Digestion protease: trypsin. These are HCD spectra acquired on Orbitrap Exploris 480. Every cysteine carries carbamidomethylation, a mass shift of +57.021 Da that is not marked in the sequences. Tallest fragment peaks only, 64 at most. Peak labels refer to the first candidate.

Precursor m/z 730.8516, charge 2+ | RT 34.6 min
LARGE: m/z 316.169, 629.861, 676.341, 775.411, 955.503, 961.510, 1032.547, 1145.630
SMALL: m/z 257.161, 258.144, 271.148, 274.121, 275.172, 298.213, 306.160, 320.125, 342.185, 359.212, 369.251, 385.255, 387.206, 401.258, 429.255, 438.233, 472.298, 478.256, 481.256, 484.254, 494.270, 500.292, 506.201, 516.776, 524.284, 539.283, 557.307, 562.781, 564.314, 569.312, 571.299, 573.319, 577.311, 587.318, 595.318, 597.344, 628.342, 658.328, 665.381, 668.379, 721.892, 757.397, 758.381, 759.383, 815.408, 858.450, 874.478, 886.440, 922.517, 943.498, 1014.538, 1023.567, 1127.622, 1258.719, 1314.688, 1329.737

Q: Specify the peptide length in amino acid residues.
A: It contains 13 residues.

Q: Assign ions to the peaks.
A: y3 = 385.255; y5 = 557.307; y6 = 628.342; y7 = 759.383; y8 = 858.450; y9 = 955.503; y9²⁺ = 478.256; y10²⁺ = 571.299; b3 = 320.125; b4 = 506.201; y6-NH3²⁺ = 306.160; y10-NH3²⁺ = 562.781

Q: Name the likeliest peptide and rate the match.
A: GDFWPVMAGDLPR (prob. 99%)